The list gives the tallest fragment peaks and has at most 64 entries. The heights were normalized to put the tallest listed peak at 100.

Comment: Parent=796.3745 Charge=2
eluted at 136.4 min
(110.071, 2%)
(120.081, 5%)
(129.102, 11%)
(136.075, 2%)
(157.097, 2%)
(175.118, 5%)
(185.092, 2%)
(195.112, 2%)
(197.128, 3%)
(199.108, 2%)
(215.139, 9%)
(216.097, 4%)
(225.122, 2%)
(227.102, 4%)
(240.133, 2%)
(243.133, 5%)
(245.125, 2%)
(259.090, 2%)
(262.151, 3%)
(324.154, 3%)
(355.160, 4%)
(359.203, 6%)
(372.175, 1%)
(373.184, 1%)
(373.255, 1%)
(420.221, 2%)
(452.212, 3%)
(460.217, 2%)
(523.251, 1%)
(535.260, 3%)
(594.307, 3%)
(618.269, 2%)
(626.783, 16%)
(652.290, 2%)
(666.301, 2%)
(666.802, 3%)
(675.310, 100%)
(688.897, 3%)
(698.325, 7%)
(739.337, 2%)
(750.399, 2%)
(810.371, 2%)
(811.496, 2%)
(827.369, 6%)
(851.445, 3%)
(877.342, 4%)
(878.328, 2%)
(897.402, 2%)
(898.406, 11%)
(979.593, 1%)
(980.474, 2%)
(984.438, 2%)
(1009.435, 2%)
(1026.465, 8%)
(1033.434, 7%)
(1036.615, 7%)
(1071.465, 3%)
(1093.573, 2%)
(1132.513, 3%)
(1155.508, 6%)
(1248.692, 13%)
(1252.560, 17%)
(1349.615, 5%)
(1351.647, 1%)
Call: ELPPEQAEYC[Carbamidomethyl]ISR
Estimated confidence: 0.99
Modified residues: carbamidomethylation on C10; Monoisotopic mass: 1590.7348 Da; Matched intensity: 68%; Backbone bonds with an ion: 10 of 12; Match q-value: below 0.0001
Marked peaks:
mz,ion
136.075,immonium Y
175.118,y1
195.112,internal PP
199.108,internal PE-CO
215.139,a2
225.122,b2-H2O
227.102,internal PE
243.133,b2
245.125,y2-NH3
262.151,y2
324.154,internal PPE
355.160,internal PEQ
452.212,internal PPEQ
523.251,internal PPEQA
535.260,y4
618.269,y10-NH3++
626.783,y10++
652.290,internal PPEQAE
666.301,y11-H2O++
666.802,y11-NH3++
675.310,y11++
698.325,y5
827.369,y6
898.406,y7
1009.435,y8-NH3
1026.465,y8
1155.508,y9
1252.560,y10
1349.615,y11

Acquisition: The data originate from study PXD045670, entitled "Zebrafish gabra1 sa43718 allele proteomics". The analysed material came from Danio rerio. Sample conditions: material: whole brain homogenate. The protease here was trypsin. The experiment used Q Exactive as its mass spectrometer.